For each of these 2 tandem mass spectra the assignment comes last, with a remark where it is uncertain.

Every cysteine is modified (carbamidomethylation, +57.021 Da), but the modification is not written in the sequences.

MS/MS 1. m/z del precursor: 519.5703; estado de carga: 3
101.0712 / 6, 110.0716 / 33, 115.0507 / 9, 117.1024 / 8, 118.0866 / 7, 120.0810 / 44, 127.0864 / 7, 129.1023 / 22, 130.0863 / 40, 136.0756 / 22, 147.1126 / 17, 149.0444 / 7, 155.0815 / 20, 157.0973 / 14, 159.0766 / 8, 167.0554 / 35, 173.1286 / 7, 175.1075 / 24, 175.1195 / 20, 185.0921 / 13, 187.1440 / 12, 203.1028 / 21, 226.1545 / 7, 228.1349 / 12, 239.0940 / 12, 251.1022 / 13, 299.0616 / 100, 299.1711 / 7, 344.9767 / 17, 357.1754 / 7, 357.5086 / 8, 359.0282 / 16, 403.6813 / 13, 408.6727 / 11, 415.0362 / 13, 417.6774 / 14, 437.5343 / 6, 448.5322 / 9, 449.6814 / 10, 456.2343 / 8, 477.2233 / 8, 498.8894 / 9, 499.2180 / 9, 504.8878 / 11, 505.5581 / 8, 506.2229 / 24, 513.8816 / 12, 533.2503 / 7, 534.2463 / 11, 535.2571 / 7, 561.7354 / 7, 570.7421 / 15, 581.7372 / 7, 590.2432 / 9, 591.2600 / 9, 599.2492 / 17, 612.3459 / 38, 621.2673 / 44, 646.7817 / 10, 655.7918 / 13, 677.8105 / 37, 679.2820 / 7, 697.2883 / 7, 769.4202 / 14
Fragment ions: none made
Possible peptides: no reliable match

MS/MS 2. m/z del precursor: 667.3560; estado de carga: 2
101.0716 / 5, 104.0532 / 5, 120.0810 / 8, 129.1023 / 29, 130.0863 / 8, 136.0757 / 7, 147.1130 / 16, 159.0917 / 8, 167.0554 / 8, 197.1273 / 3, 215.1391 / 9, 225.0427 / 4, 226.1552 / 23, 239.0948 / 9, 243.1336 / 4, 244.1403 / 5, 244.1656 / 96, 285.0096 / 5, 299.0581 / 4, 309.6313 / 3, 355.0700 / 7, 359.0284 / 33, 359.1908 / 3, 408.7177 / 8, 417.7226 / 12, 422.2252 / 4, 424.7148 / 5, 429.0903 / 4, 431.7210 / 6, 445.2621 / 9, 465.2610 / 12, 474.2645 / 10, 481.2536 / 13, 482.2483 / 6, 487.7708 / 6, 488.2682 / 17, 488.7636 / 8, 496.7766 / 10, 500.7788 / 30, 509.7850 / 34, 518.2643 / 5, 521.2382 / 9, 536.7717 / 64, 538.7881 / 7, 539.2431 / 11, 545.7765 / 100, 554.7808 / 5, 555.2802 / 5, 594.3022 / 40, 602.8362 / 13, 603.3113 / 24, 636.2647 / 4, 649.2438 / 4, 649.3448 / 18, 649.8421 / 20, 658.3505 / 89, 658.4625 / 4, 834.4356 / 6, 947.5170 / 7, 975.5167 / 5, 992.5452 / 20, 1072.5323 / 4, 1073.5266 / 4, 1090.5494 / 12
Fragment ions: none made
Possible peptides: not identified

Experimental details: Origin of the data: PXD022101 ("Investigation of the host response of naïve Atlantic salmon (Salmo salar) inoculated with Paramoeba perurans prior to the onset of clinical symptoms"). Sampled organism(s): Salmo salar. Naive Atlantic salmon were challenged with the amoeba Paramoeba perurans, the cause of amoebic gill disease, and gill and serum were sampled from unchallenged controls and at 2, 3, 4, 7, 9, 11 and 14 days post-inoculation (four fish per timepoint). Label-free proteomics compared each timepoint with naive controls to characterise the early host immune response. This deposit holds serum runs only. Proteins were digested with trypsin. Tandem mass spectra were obtained on Q Exactive by means of HCD fragmentation.